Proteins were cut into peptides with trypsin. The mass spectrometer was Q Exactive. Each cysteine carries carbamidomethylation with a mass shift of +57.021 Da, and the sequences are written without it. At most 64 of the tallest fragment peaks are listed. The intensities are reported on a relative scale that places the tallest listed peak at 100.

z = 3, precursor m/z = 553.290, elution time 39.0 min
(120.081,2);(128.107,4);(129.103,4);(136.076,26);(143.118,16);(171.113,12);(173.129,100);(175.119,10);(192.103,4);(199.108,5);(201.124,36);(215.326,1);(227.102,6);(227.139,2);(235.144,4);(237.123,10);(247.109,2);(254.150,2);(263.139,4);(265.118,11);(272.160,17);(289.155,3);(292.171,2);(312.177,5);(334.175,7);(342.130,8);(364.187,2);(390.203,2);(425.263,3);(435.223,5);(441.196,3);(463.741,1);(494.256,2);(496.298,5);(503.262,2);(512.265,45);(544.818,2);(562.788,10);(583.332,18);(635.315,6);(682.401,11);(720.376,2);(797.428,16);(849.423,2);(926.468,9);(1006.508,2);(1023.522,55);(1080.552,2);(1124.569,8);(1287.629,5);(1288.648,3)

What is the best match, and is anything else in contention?
TVAVYTPEDVSALHR
Assignment confidence: 99%

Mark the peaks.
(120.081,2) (?);(128.107,4) (?);(129.103,4) (?);(136.076,26) (Imm-Y);(143.118,16) (internal-VA-CO);(171.113,12) (internal-VA);(173.129,100) (a2);(175.119,10) (y1);(192.103,4) (?);(199.108,5) (internal-TP);(201.124,36) (b2);(215.326,1) (?);(227.102,6) (internal-PE);(227.139,2) (?);(235.144,4) (internal-VY-CO);(237.123,10) (internal-YT-CO);(247.109,2) (internal-YT-H2O);(254.150,2) (b3-H2O);(263.139,4) (internal-VY);(265.118,11) (internal-YT);(272.160,17) (b3);(289.155,3) (?);(292.171,2) (y5^2);(312.177,5) (y2);(334.175,7) (internal-AVY);(342.130,8) (internal-PED);(364.187,2) (internal-VYT);(390.203,2) (?);(425.263,3) (y3);(435.223,5) (internal-AVYT);(441.196,3) (internal-PEDV);(463.741,1) (y8^2);(494.256,2) (?);(496.298,5) (y4);(503.262,2) (y9-H2O^2);(512.265,45) (y9^2);(544.818,2) (?);(562.788,10) (y10^2);(583.332,18) (y5);(635.315,6) (y11-H2O^2);(682.401,11) (y6);(720.376,2) (?);(797.428,16) (y7);(849.423,2) (?);(926.468,9) (y8);(1006.508,2) (?);(1023.522,55) (y9);(1080.552,2) (?);(1124.569,8) (y10);(1287.629,5) (y11);(1288.648,3) (?)

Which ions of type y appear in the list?
y1, y2, y3, y4, y5, y6, y7, y8, y9, y10 and y11.